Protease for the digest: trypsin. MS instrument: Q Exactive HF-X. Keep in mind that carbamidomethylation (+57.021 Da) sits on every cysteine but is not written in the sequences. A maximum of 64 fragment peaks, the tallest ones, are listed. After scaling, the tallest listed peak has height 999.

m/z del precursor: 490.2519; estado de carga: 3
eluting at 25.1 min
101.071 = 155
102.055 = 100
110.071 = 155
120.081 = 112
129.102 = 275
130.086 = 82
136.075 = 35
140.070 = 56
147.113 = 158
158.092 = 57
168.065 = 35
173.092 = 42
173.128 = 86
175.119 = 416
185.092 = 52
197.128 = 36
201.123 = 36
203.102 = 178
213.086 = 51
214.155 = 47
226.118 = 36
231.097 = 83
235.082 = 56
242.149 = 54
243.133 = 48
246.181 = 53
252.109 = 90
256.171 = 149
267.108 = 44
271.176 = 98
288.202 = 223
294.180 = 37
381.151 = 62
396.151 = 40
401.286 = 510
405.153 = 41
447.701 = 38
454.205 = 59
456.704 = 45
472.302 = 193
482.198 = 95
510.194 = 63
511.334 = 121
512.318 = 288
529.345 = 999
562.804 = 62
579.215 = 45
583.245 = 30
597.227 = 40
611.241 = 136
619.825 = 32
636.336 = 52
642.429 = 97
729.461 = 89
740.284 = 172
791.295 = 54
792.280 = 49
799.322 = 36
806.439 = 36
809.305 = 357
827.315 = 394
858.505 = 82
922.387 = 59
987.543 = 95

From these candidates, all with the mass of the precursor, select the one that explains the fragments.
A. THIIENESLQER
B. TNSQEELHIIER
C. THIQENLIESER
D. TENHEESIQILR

Answer: D
Count the b and y ions that match: 1 for A, 1 for B, 1 for C and 15 for D.

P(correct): 99%
Fragment matches: y1 = 175.119; y2 = 288.202; y3 = 401.286; y4 = 529.345; y5 = 642.429; y6 = 729.461; y7 = 858.505; y8 = 987.543; y9^2+ = 562.804; y10^2+ = 619.825; b2 = 231.097; b4 = 482.198; b5 = 611.241; b6 = 740.284; b7 = 827.315; y1-17 = 158.092; y2-17 = 271.176; y4-18 = 511.334; y4-17 = 512.318; b2-18 = 213.086; b7-18 = 809.305; b7-18^2+ = 405.153; b8-18 = 922.387; a2 = 203.102; a4 = 454.205; a5 = 583.245; a7 = 799.322; SI-28 internal = 173.128; SI internal = 201.123; IQ-28 internal = 214.155; IQ internal = 242.149; NH internal = 252.109; HE internal = 267.108; ENH internal = 381.151; HEE internal = 396.151; ENHE internal = 510.194; imm Q = 101.071; imm E = 102.055; imm H = 110.071